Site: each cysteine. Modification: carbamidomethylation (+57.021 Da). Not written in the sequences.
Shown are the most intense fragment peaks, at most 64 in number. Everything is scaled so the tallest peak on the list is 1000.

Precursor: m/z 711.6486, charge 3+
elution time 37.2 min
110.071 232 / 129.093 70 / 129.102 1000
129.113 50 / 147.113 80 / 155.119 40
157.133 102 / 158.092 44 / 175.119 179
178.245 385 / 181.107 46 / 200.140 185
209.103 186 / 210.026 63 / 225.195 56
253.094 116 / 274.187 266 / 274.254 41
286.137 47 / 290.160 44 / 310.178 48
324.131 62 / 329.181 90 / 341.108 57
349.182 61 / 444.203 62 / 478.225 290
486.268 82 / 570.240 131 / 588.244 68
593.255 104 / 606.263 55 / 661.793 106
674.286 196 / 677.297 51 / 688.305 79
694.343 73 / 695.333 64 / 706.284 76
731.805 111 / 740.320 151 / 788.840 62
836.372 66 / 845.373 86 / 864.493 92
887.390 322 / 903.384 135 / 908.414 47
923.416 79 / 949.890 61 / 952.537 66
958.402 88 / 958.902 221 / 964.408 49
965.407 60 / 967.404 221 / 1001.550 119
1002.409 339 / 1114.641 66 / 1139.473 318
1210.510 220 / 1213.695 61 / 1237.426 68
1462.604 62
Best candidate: AKEN(+0.98)NIDHAHDFFDESSR, very likely, 95%
PTMs: deamidation on N4
Monoisotopic mass: 2131.9195 Da
Error: +2.1 ppm
Backbone bonds with an ion: 14 of 17
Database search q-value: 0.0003
Precursor neutral mass: 2131.924 Da
Order not fixed by the main ion series: A1-K2, N5-I6
Identified fragments: 110.071 (immonium H), 129.113 (immonium R), 158.092 (y1-NH3), 175.119 (y1), 181.107 (internal-HA-CO), 200.140 (b2), 209.103 (internal-HA), 253.094 (internal-DH), 324.131 (internal-DHA), 329.181 (b3), 349.182 (y3), 444.203 (b4), 478.225 (y4), 570.240 (y9++), 593.255 (y5), 674.286 (y11++), 688.305 (b12-H2O++), 731.805 (y12++), 740.320 (y6), 836.372 (y14-H2O++), 845.373 (y14++), 887.390 (y7), 923.416 (b8), 958.402 (y16-H2O++), 958.902 (y16-NH3++), 967.404 (y16++), 1002.409 (y8), 1139.473 (y9), 1210.510 (y10), 1462.604 (y12)

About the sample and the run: Sample organism: Moorella thermoacetica ATCC 39073. Digestion was done with trypsin. Which instrument and fragmentation? Orbitrap Fusion Lumos and HCD.